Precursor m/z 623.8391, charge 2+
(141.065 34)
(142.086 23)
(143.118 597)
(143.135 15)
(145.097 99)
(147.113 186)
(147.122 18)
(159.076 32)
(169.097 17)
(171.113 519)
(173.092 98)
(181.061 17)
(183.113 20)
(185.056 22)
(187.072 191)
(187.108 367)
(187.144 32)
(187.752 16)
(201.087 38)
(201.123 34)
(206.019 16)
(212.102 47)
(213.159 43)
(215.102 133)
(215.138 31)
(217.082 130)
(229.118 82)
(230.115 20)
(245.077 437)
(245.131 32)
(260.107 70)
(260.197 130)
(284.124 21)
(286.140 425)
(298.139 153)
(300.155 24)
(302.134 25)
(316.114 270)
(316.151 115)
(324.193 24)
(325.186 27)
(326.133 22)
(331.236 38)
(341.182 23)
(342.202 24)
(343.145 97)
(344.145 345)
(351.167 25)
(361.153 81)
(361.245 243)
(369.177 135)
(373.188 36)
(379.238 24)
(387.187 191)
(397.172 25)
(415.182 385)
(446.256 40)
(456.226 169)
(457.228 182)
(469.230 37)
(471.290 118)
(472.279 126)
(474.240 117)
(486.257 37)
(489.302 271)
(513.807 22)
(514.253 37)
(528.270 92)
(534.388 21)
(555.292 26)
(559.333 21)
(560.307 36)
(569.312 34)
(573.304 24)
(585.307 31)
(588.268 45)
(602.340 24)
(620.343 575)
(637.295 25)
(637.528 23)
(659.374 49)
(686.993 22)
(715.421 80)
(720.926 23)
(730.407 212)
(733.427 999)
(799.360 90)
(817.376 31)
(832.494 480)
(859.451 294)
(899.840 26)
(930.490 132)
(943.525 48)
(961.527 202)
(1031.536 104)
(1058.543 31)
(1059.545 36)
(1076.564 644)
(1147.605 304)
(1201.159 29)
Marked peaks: 147.113: y1 +K | 260.197: y2 +I | 361.245: y3 +T | 489.302: y4 +Q | 620.343: y5 +M | 733.427: y6 +L | 832.494: y7 +V | 1076.564: y9 +DE | 1147.605: y10 +A | 171.113: b2 +VA | 286.140: b3 +D | 415.182: b4 +E | 514.253: b5 +V | 471.290: y4-H2O | 472.279: y4-NH3 | 715.421: y6-H2O | 943.525: y8-H2O | 1059.545: y9-NH3 | 397.172: b4-H2O | 143.118: a2 | 387.187: a4 | 486.257: a5 | 159.076: AD-CO internal | 187.072: AD internal | 187.144: TI-CO internal | 201.123: EV-CO internal | 212.102: QT-H2O internal | 213.159: VL internal | 215.138: TI internal | 217.082: DE-CO internal | 229.118: EV internal | 230.115: QT internal | 245.077: DE internal | 245.131: LM internal | 260.107: MQ internal | 316.114: ADE internal | 324.193: EVL-H2O internal | 326.133: DEV-H2O internal | 342.202: EVL internal | 343.145: MQT-H2O internal | 344.145: DEV internal | 361.153: MQT internal | 373.188: LMQ internal | 457.228: DEVL internal | 474.240: LMQT internal
First choice: VADEVLMQTIK
Estimated probability: 99%
Error: -0.2 ppm
Cleavages seen: 10 of 10
Order taken from the database: none

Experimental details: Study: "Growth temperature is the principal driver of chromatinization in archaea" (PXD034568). Conditions of this sample: organism: Methanomassiliicoccus luminyensis; strain: DSM 25720; material: cells; extract: whole cell extract; time: 10 days growth. enzyme=trypsin. Fragment spectra were generated by HCD and measured on Q Exactive.